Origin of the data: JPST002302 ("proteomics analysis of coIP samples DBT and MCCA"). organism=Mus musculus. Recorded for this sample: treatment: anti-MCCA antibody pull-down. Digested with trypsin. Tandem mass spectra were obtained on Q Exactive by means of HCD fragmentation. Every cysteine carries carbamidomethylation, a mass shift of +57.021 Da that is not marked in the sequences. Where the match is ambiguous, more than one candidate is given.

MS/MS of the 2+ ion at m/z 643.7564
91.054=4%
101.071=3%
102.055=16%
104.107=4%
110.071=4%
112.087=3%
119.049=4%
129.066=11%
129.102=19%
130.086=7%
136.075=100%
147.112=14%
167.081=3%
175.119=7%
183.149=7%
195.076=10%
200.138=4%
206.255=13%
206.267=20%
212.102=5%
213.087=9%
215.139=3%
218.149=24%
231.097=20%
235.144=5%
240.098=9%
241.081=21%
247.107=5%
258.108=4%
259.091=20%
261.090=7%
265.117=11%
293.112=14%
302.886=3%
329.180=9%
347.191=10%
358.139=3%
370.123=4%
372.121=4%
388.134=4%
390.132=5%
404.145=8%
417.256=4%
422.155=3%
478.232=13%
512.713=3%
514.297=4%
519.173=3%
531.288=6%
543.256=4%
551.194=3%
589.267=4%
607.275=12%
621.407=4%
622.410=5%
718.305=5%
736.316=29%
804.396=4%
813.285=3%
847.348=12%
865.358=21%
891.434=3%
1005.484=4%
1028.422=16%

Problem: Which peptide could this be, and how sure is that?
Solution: EQ[Deamidated]YEEEMEAK
Confidence: high, 95%

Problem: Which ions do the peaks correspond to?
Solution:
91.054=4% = ?
101.071=3% = ?
102.055=16% = a1
104.107=4% = ?
110.071=4% = ?
112.087=3% = ?
119.049=4% = ?
129.066=11% = ?
129.102=19% = y1-H2O
130.086=7% = y1-NH3
136.075=100% = immonium Y
147.112=14% = y1
167.081=3% = ?
175.119=7% = ?
183.149=7% = ?
195.076=10% = ?
200.138=4% = y2-H2O
206.255=13% = ?
206.267=20% = ?
212.102=5% = ?
213.087=9% = ?
215.139=3% = ?
218.149=24% = y2
231.097=20% = a2
235.144=5% = ?
240.098=9% = ?
241.081=21% = b2-H2O
247.107=5% = ?
258.108=4% = ?
259.091=20% = b2
261.090=7% = internal EM
265.117=11% = internal Q[Deamidated]Y-CO
293.112=14% = internal Q[Deamidated]Y
302.886=3% = ?
329.180=9% = y3-H2O
347.191=10% = y3
358.139=3% = ?
370.123=4% = internal EEE-H2O
372.121=4% = internal EEM-H2O
388.134=4% = internal EEE
390.132=5% = internal EEM
404.145=8% = b3-H2O
417.256=4% = ?
422.155=3% = b3
478.232=13% = y4
512.713=3% = ?
514.297=4% = ?
519.173=3% = internal EEEM
531.288=6% = ?
543.256=4% = ?
551.194=3% = b4
589.267=4% = y5-H2O
607.275=12% = y5
621.407=4% = ?
622.410=5% = ?
718.305=5% = y6-H2O
736.316=29% = y6
804.396=4% = ?
813.285=3% = ?
847.348=12% = y7-H2O
865.358=21% = y7
891.434=3% = ?
1005.484=4% = ?
1028.422=16% = y8

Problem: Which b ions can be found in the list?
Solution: b2, b3 and b4.

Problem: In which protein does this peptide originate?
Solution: Myosin-6 (Myh6, Q02566), residues 1347 to 1356.

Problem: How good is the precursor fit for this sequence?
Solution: The deviation from the calculated m/z of 643.7583 is -2.9 ppm.